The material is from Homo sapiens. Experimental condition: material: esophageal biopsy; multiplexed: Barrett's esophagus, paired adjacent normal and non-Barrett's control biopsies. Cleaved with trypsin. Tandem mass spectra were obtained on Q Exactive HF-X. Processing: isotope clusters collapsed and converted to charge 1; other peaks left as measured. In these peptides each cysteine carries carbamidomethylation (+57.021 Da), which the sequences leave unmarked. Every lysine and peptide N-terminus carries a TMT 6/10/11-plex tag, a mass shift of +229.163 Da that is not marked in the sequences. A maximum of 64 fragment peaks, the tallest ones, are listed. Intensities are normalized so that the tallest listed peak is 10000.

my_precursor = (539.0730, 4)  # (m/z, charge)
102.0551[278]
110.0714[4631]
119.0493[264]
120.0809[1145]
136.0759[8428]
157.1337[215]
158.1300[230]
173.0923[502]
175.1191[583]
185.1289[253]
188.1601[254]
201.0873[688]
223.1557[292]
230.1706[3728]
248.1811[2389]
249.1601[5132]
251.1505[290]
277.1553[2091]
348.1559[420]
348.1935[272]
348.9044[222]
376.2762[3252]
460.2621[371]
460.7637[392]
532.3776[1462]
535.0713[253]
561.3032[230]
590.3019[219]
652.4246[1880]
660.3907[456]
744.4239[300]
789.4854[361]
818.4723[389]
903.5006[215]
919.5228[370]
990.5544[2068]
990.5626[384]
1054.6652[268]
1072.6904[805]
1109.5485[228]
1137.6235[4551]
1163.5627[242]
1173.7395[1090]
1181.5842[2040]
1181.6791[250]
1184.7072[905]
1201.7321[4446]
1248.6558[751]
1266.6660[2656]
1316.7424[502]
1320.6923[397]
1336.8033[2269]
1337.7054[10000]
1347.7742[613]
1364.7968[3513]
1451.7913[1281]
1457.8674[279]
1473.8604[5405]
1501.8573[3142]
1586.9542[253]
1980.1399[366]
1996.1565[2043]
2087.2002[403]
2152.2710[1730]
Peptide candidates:
1. RISKEEYHLYK	near certain, 99%
Calculated mass: 2152.2613 Da
Precursor error: +0.7 ppm
Share of listed intensity explained: 47%
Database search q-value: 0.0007
Observed mass: 2152.263 Da
Order not shown by the fragments: R1-E5, L9-Y10
Assigned peaks:
136.08  Imm-Y
1473.86  a8
110.07  Imm-H
1201.73  b6
230.17  intact tag
1364.80  b7
376.28  y1
1501.86  b8
1336.80  a7
652.42  y3
1173.74  a6
1184.71  b6-17
1072.69  b5
1347.77  b7-17
789.49  y4
102.06  Imm-E